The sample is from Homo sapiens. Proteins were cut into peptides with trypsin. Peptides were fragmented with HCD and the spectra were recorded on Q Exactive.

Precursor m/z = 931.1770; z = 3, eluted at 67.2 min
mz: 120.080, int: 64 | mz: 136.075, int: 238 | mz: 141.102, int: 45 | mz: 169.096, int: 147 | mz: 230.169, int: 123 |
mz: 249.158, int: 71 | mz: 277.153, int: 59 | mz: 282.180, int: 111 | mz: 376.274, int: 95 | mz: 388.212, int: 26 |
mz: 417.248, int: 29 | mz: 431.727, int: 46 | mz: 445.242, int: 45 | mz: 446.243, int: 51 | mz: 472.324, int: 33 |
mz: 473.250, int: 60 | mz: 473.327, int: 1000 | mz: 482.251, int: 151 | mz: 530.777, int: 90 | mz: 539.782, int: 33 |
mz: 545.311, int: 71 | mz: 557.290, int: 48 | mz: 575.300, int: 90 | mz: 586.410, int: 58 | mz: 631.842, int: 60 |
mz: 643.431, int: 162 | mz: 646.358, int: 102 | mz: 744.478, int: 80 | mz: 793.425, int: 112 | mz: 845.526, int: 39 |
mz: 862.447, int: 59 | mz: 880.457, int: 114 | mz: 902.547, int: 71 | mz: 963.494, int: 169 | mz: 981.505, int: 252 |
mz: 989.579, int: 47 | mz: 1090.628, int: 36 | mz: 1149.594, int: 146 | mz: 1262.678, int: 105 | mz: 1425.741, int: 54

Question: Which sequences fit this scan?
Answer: [+229.1629]-SEVTFSTPALYIYTSGTTGLPK[+229.1629] (confident, 99%)

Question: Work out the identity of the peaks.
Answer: imm. F (120.080); imm. Y (136.075); PA-CO internal (141.102); PA internal (169.096); cleaved tag (230.169); LY-CO internal (249.158); LY internal (277.153); PAL internal (282.180); y1 (376.274); PALY internal (445.242); b2 (446.243); y2 (473.327); b3 (545.311); y3 (586.410); y4 (643.431); b4 (646.358); y5 (744.478); b5 (793.425); y6 (845.526); b6-H2O (862.447); b6 (880.457); y7 (902.547); b7-H2O (963.494); b7 (981.505); y8 (989.579); y9 (1090.628); b9 (1149.594); b10 (1262.678); b11 (1425.741)